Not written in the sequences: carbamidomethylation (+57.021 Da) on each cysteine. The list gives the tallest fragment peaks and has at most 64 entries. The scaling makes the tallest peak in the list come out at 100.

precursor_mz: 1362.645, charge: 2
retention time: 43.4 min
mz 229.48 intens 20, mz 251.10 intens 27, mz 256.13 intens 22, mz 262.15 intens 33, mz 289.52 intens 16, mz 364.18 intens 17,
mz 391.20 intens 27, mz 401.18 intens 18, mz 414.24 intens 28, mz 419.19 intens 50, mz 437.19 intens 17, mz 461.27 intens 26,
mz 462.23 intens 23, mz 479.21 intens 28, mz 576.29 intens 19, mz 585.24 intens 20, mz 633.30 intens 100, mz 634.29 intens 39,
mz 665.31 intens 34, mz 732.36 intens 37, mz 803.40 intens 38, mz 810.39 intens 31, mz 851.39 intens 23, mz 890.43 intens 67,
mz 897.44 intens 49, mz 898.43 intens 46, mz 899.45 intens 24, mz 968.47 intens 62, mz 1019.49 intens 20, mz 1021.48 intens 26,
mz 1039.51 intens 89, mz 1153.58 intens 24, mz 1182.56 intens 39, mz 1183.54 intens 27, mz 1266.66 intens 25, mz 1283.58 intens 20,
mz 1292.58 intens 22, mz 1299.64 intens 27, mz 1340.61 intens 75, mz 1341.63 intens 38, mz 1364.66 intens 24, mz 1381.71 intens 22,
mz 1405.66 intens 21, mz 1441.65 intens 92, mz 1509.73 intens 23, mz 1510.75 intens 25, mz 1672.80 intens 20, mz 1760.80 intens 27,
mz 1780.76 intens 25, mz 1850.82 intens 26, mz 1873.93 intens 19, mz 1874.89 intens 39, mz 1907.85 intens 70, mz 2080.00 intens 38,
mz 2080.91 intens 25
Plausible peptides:
1. SVSYIDWNSYEDLIAASSFDNSLK, probability 90%
Formula: C122H178N28O43 | Explained intensity: 26% | Bonds covered: 9 of 23 | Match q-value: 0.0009 | Stretches of unproven order: S1-D6, N8-S9, E11-I14, S18-D20, N21-K24
Peaks accounted for:
y10: 1039.51
y9: 968.47
b4-H2O: 419.19
y8: 897.44
b6: 665.31
y7: 810.39
SYID internal: 479.21
y10-H2O: 1021.48
y4: 461.27
b7: 851.39
y14: 1509.73
b3-H2O: 256.13
y15: 1672.80

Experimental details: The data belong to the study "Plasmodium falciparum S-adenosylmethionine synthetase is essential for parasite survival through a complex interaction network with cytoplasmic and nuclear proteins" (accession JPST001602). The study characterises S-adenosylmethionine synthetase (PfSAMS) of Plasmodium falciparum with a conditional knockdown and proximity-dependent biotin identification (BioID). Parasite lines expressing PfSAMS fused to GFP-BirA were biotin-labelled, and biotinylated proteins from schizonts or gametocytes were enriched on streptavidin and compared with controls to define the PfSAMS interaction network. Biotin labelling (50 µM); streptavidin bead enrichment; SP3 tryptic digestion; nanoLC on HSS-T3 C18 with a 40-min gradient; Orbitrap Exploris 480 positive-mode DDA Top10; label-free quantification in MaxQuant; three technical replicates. Recorded for this sample: organism: Plasmodium falciparum; strain: NF54; extract: streptavidin pull-down of biotinylated proteins; method: nanoLC-MS/MS Orbitrap Exploris 480 DDA positive mode. Digestion enzyme: trypsin. Fragmentation mode: HCD.